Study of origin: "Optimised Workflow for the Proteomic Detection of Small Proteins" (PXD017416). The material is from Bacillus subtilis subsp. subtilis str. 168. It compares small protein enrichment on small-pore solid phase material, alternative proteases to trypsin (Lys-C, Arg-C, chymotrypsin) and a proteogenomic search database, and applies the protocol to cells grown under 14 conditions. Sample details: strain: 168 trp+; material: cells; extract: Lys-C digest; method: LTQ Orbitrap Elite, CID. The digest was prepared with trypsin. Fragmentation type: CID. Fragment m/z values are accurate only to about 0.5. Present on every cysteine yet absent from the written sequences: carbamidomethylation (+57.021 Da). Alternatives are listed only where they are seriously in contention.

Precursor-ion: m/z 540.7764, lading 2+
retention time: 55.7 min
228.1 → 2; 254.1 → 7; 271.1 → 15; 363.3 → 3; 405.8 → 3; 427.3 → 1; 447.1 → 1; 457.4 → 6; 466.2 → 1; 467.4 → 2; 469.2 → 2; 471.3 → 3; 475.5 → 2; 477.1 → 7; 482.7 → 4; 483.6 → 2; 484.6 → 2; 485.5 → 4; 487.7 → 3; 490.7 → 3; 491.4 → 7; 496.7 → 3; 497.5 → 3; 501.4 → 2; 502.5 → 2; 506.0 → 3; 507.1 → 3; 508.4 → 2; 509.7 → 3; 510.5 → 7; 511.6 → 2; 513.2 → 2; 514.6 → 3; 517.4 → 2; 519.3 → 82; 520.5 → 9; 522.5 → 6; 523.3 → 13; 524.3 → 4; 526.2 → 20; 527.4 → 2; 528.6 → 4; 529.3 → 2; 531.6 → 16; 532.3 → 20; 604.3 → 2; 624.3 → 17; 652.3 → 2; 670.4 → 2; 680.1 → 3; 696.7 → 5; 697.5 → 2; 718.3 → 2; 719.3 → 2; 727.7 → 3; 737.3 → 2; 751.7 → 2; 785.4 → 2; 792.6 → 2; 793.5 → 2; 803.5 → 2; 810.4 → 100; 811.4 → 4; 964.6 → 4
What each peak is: y6 = 810.4, y5 = 624.3, prec-H2O++ = 531.6, b2 = 271.1, b2-NH3 = 254.1, b3 = 457.4, y6 M+1 = 811.4, y6++ = 405.8, y3 = 363.3
Shortlist:
1. VK(+43.01)WFNSEK - 85%
PTMs: carbamylation on K2 | Calculated monoisotopic mass: 1079.5400 Da | Mass error: -1.6 ppm | Bonds covered: 3 of 7 | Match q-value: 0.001 | Protein: Cold shock protein CspB (cspB, P32081) | Species: Bacillus subtilis | Neutral mass: 1079.538 Da